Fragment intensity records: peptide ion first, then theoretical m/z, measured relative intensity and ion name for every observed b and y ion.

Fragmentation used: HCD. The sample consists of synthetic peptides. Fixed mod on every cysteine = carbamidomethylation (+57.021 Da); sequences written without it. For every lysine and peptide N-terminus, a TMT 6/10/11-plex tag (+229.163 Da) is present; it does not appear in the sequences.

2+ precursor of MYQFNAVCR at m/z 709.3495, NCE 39
{175.119, 100.0} (y1+)
{335.150, 26.0} (y2+)
{361.211, 73.0} (b1+)
{434.218, 11.0} (y3+)
{505.255, 18.0} (y4+)
{524.274, 54.0} (b2+)
{619.298, 9.0} (y5+)
{652.333, 91.0} (b3+)
{766.366, 27.0} (y6+)
{799.401, 41.0} (b4+)
{894.425, 27.0} (y7+)
{913.444, 54.0} (b5+)
{984.481, 47.0} (b6+)
{1057.488, 48.0} (y8+)
{1243.580, 12.0} (b8+)

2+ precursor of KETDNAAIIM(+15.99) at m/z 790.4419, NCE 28
{166.053, 11.0} (y1+)
{279.137, 23.0} (y2+)
{392.221, 3.0} (y3+)
{463.258, 1.0} (y4+)
{523.798, 2.0} (b5++)
{559.316, 10.0} (b6++)
{587.428, 2.0} (b1+)
{594.835, 68.0} (b7++)
{651.377, 100.0} (b8++)
{707.919, 51.0} (b9++)
{932.545, 3.0} (b4+)
{1046.588, 1.0} (b5+)
{1117.625, 3.0} (b6+)
{1188.662, 10.0} (b7+)
{1301.747, 11.0} (b8+)
{1414.831, 1.0} (b9+)

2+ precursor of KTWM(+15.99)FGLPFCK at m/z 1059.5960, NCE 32
{376.276, 19.0} (y1+)
{536.306, 15.0} (y2+)
{587.428, 35.0} (b1+)
{669.886, 12.0} (b7++)
{688.476, 11.0} (b2+)
{780.428, 100.0} (y4+)
{874.555, 13.0} (b3+)
{893.512, 7.0} (y5+)
{950.533, 22.0} (y6+)
{1097.602, 14.0} (y7+)
{1168.659, 7.0} (b5+)
{1244.637, 4.0} (y8+)
{1338.764, 37.0} (b7+)
{1531.764, 6.0} (y10+)
{1582.886, 5.0} (b9+)

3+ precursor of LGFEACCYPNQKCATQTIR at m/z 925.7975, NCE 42
{175.119, 84.0} (y1+)
{288.203, 10.0} (y2+)
{343.254, 49.0} (b1+)
{345.201, 2.0} (y6++)
{389.251, 12.0} (y3+)
{400.276, 52.0} (b2+)
{517.309, 9.0} (y4+)
{547.344, 49.0} (b3+)
{618.357, 12.0} (y5+)
{676.387, 100.0} (b4+)
{689.394, 15.0} (y6+)
{747.424, 52.0} (b5+)
{773.422, 11.0} (y11++)
{849.425, 14.0} (y7+)
{907.455, 24.0} (b6+)
{1067.485, 19.0} (b7+)
{1206.683, 4.0} (y8+)
{1230.548, 8.0} (b8+)
{1448.784, 3.0} (y10+)
{1545.837, 9.0} (y11+)

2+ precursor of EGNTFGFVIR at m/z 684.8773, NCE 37
{175.119, 100.0} (y1+)
{288.203, 10.0} (y2+)
{359.213, 30.0} (b1+)
{387.271, 7.0} (y3+)
{416.234, 9.0} (b2+)
{530.277, 18.0} (b3+)
{534.340, 4.0} (y4+)
{591.361, 11.0} (y5+)
{631.325, 40.0} (b4+)
{738.430, 13.0} (y6+)
{778.393, 21.0} (b5+)
{835.415, 94.0} (b6+)
{839.477, 11.0} (y7+)
{953.520, 6.0} (y8+)
{982.483, 76.0} (b7+)
{1010.542, 48.0} (y9+)
{1081.552, 32.0} (b8+)
{1194.636, 16.0} (b9+)

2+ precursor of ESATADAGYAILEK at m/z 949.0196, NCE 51
{359.213, 100.0} (b1+)
{376.276, 24.0} (y1+)
{446.245, 80.0} (b2+)
{505.318, 9.0} (y2+)
{517.282, 47.0} (b3+)
{618.330, 31.0} (b4+)
{689.367, 12.0} (b5+)
{804.394, 61.0} (b6+)
{875.431, 11.0} (b7+)
{932.452, 16.0} (b8+)
{1095.516, 2.0} (b9+)

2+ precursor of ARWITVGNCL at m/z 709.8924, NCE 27
{292.133, 58.0} (y2+)
{301.207, 9.0} (b1+)
{406.175, 7.0} (y3+)
{429.263, 9.0} (b5++)
{457.308, 7.0} (b2+)
{463.197, 15.0} (y4+)
{478.798, 27.0} (b6++)
{507.308, 7.0} (b7++)
{562.265, 12.0} (y5+)
{564.330, 21.0} (b8++)
{644.345, 100.0} (b9++)
{663.313, 14.0} (y6+)
{756.472, 22.0} (b4+)
{857.519, 10.0} (b5+)
{956.588, 25.0} (b6+)
{1013.609, 11.0} (b7+)
{1127.652, 21.0} (b8+)